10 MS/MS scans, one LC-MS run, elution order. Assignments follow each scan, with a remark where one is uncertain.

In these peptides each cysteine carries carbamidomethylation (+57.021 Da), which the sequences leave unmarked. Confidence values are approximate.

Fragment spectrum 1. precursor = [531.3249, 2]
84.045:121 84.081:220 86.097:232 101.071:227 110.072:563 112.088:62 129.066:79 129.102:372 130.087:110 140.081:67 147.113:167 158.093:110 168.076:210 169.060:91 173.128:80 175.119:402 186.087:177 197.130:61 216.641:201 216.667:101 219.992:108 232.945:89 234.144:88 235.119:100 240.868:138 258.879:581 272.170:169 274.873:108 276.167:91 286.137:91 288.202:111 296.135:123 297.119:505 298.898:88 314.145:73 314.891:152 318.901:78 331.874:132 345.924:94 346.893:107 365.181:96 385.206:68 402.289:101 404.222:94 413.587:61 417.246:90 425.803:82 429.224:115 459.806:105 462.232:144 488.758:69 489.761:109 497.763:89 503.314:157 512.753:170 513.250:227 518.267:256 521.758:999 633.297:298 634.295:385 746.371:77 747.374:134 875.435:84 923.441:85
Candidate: not identified

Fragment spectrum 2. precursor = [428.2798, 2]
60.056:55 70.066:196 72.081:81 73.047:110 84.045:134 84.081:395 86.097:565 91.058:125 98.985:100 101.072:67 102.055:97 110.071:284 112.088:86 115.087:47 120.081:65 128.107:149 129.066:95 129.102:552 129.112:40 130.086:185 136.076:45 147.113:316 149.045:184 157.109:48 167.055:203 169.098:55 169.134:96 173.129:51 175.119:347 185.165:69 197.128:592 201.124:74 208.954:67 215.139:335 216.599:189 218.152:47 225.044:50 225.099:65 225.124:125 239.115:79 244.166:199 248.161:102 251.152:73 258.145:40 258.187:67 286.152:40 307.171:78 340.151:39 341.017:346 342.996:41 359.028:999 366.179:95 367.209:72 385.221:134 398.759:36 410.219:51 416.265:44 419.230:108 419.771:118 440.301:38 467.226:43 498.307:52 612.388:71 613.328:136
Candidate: no confident match

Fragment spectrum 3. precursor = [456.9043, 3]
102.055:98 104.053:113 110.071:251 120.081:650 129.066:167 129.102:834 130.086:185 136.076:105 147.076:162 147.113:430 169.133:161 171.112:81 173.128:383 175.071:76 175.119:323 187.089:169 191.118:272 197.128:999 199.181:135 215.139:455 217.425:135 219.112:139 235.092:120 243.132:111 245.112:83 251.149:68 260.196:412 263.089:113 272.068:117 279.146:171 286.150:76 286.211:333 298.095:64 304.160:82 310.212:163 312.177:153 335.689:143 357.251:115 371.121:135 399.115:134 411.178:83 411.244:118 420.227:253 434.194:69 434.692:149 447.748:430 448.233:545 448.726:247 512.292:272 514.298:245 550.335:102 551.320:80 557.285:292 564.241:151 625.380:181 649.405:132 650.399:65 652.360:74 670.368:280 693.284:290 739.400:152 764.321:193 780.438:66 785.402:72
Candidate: no confident match

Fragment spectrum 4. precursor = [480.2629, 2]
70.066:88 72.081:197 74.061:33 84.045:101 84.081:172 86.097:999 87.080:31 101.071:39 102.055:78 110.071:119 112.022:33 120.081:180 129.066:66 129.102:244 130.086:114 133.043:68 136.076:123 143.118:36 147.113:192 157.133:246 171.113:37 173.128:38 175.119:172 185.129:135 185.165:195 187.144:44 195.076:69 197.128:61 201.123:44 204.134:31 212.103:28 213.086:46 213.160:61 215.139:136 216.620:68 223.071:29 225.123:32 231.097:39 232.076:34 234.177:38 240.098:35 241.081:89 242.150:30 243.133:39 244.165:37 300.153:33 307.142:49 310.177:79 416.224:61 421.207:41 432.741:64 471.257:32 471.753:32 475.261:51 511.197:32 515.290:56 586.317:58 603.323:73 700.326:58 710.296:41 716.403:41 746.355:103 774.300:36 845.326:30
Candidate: no peptide assigned

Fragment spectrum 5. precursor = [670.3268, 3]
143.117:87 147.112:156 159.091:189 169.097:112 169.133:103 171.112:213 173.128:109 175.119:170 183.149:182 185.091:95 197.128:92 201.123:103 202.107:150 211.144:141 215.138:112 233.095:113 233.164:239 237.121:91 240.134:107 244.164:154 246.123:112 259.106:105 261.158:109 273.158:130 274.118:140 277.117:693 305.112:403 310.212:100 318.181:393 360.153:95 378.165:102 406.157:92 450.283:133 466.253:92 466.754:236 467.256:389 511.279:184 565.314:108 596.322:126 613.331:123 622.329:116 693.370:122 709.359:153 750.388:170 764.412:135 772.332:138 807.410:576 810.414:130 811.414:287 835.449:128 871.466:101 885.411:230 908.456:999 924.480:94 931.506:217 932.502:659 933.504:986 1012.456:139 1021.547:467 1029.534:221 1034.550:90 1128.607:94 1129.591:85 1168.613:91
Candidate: no reliable match

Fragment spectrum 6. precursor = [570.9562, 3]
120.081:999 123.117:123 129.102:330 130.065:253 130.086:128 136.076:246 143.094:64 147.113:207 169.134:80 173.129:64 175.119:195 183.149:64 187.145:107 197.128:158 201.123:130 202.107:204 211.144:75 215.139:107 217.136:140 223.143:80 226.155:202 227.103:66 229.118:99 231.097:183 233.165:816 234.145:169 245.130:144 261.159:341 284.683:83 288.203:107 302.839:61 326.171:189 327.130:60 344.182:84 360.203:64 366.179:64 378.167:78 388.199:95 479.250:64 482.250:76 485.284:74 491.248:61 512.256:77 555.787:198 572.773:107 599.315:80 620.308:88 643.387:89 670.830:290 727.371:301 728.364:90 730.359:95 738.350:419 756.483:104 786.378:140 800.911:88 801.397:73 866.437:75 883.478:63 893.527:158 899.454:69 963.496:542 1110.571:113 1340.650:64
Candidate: no reliable match

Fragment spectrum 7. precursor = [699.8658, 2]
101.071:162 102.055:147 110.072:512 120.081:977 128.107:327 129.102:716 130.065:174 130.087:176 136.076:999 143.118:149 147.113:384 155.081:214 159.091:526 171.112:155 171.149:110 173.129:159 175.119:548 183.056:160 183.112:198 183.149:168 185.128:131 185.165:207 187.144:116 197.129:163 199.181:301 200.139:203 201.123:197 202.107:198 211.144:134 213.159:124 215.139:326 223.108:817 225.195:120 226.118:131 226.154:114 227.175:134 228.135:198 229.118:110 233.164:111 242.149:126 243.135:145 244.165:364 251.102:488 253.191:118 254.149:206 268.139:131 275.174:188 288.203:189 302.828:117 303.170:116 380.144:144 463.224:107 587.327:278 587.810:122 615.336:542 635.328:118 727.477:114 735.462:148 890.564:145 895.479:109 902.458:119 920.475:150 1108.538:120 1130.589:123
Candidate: unknown

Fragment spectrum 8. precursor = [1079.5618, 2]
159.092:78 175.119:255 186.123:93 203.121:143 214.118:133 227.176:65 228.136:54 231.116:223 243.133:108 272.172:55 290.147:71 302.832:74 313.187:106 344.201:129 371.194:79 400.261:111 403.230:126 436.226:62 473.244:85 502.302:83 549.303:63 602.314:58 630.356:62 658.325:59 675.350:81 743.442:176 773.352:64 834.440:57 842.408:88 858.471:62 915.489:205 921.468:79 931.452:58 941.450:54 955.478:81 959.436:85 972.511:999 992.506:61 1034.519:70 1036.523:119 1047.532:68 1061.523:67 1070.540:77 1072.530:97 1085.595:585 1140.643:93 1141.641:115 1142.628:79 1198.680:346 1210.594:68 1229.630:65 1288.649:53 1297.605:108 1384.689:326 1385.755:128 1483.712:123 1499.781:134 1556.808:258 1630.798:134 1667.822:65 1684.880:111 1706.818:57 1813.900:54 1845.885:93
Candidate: not identified
Seems to contain ions of: NVVSQFVSSMSASADVLAMSK [z=2] - b(2) = 214.118, b(3) = 313.187, y(4) = 436.226, y(5) = 549.303, b(6) = 675.350, y(8) = 834.440, y(9) = 921.468, y(10) = 992.506, y(13) = 1297.605, y(15) = 1483.712

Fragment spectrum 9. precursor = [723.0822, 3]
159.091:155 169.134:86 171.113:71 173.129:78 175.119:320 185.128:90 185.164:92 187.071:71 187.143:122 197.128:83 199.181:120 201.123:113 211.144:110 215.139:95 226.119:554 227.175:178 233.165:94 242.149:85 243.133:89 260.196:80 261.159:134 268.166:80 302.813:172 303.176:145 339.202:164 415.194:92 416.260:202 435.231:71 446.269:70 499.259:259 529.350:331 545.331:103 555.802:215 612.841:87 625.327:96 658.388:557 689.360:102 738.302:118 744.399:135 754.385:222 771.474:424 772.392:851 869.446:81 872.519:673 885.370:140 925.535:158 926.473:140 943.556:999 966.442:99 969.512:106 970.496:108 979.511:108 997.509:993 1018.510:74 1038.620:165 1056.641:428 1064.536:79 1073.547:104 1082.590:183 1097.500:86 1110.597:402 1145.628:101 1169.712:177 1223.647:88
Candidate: unknown
Seems to contain ions of: ADHGDEIFLVFGYQFGNIK [z=3] - b(2) = 187.071, y(2) = 260.196, b(7) = 738.302, y(7) = 869.446, b(8) = 885.370, y(8) = 926.473, y(9) = 1073.547

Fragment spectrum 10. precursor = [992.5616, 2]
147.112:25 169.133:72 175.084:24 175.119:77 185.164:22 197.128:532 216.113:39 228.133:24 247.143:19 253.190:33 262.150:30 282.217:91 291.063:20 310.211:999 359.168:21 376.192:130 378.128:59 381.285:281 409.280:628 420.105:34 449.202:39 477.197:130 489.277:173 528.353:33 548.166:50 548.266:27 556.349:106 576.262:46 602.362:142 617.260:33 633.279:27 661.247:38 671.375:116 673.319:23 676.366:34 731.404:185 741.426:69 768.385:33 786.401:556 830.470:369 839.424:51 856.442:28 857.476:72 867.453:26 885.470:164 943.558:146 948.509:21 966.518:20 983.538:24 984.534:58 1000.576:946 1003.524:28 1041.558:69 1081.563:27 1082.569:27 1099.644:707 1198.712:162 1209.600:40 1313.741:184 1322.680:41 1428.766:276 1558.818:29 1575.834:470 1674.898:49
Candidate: no peptide assigned

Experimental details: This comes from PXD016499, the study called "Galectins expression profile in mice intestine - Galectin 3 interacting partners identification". The analysed material came from Mus musculus. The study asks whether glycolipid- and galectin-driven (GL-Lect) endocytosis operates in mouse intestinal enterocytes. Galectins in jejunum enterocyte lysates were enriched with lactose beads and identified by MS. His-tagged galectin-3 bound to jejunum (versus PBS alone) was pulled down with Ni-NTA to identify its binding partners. Sample details: strain: C57BL/6; material: jejunum enterocytes. Protease for the digest: trypsin. Fragmented using HCD.